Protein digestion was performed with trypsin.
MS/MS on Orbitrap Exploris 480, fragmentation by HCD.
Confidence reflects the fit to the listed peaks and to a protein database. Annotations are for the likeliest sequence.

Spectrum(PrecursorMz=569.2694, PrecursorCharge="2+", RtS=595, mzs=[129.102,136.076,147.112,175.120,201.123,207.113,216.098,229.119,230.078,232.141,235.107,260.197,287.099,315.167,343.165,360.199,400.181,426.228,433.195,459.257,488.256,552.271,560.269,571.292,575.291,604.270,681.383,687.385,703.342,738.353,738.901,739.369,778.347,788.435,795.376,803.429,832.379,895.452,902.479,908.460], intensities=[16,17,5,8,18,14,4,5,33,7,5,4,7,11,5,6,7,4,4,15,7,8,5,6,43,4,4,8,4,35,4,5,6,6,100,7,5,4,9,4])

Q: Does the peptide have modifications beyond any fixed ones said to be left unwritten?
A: None to report.

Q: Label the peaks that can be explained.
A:
ion	m/z
y1	175.120
y2	232.141
y3	360.199
y4	488.256
y5	575.291
y6	738.353
y7	795.376
y8	908.460
b3	230.078
b4	343.165
b5	400.181
b8	778.347
a4	315.167
precursor-H2O^2+	560.269
int(DL-CO)	201.123
int(SQ)	216.098
int(DL)	229.119
Y immonium	136.076

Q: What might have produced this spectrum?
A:
  GGDLGYSQQGR - 0.99

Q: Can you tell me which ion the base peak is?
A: Ion y7 is the peak at m/z 795.376: the last 7 residues (GYSQQGR), charge 1+.

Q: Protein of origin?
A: Periplasmic chaperone PpiD (Celly_0796, F0RCF1, Cellulophaga lytica), residues 405 to 415.

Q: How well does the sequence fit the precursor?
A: The expected m/z is 569.2678, making the error +2.8 ppm.

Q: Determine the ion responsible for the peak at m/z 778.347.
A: m/z 778.347, ion b8, the first 8 residues (GGDLGYSQ), charge 1+.